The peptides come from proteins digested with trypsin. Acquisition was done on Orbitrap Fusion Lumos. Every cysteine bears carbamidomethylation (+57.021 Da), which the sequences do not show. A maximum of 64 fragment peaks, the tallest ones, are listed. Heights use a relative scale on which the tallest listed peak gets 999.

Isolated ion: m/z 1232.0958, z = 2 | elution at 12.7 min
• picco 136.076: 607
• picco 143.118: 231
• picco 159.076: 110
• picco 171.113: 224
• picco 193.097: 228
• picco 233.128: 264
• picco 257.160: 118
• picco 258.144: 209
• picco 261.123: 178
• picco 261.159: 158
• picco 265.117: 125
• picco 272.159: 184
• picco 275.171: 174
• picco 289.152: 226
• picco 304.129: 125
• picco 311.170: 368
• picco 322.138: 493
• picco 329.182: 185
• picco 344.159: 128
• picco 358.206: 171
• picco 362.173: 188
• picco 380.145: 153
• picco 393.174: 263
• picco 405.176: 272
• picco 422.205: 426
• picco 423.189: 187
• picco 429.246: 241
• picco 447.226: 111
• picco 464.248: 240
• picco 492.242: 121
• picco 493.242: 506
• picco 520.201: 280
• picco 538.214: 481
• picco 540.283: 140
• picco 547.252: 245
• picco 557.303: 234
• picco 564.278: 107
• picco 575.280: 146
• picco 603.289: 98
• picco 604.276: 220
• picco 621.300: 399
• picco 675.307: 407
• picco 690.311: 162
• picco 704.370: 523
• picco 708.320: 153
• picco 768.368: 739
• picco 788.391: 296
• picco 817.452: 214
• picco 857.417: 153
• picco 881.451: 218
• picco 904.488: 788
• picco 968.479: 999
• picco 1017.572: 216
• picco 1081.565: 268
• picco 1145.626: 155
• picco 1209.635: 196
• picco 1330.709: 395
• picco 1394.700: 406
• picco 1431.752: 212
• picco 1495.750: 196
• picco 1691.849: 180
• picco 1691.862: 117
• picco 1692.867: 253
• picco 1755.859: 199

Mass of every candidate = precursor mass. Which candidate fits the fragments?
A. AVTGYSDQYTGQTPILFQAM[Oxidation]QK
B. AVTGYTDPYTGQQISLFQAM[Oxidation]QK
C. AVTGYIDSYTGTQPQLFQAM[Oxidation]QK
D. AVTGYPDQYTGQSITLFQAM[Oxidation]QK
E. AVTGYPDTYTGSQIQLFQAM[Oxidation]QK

Final answer: B, AVTGYTDPYTGQQISLFQAM[Oxidation]QK.

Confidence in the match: almost certain, 99%
Annotated peaks:
968.479	y8
904.488	y8-CH4SO
768.368	y6
136.076	Imm-Y
704.370	y6-CH4SO
493.242	y4
322.138	int TGY
422.205	y3
675.307	int PYTGQQ
1394.700	y12
621.300	y5
1330.709	y12-CH4SO
311.170	b4-H2O
405.176	y3-NH3
1081.565	y9
233.128	int PY-CO
547.252	int PYTGQ
429.246	y4-CH4SO
464.248	a5
557.303	y5-CH4SO
143.118	a2
171.113	b2
604.276	y5-NH3
881.451	y7
1017.572	y9-CH4SO
817.452	y7-CH4SO
1431.752	y13-CH4SO
258.144	y2-NH3
1755.859	y15
1495.750	y13
1209.635	y10
362.173	int PYT
329.182	b4
272.159	b3
261.123	int PY
275.171	y2
358.206	y3-CH4SO
690.311	b7-H2O
261.159	int LF
1145.626	y10-CH4SO
380.145	int YTD
708.320	b7
575.280	b6-H2O
344.159	int PYT-H2O
265.117	int YT
304.129	int TGY-H2O
492.242	b5
257.160	y2-H2O
1691.862	y15-CH4SO
159.076	int TG